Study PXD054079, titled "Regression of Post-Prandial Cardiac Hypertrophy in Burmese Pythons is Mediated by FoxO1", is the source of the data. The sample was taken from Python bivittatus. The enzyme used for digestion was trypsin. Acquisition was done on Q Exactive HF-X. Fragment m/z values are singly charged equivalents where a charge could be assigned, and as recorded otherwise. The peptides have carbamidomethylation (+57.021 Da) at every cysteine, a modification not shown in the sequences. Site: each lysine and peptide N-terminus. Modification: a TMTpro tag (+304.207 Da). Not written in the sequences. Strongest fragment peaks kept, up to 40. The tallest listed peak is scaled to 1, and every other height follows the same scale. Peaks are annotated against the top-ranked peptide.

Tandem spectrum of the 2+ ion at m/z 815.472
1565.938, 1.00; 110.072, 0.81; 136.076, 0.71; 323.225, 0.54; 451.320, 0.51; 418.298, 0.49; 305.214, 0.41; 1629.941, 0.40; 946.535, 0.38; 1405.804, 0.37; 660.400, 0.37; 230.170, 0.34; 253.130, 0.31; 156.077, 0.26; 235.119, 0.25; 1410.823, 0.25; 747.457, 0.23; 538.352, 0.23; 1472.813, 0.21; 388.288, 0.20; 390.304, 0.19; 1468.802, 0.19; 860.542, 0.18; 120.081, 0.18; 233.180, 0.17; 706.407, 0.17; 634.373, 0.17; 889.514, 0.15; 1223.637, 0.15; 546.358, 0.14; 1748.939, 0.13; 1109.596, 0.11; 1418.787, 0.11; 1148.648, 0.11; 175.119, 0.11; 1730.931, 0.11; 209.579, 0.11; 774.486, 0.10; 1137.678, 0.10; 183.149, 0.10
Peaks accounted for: 305.21 [intact tag] | 390.30 [a1] | 418.30 [b1] | 451.32 [y1] | 634.37 [b3] | 706.41 [y4-64] | 747.46 [b4] | 860.54 [b5] | 1148.65 [y8-64] | 1629.94 [prec]
Shortlist:
* ISELLGM[Oxidation]DK	confident, 99%
Chemical formula: C59[13C]14H126N12[15N]4O22S | Calculated mass: 1628.9304 Da | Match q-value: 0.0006 | Source protein: Ryanodine receptor 2 (RYR2, A0A9F5IKN2) | Species: Python bivittatus | Measured neutral mass: 1628.929 Da